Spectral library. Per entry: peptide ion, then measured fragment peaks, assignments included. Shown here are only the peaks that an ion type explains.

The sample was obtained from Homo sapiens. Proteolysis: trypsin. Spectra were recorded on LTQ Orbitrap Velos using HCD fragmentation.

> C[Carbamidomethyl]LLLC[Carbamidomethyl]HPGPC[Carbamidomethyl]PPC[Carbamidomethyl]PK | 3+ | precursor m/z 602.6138
[110.071,0.474] <immonium H>
[129.102,0.842] <y1-H2O>
[133.043,0.483] <a1>
[147.112,0.249] <y1>
[244.165,0.204] <y2>
[246.126,1.000] <a2>
[274.121,0.222] <b2>
[387.205,0.266] <b3>
[411.178,0.160] <int LC[Carbamidomethyl]H>
[598.297,0.333] <y5>
[1009.459,0.795] <y9>
Chance of being right: 0.99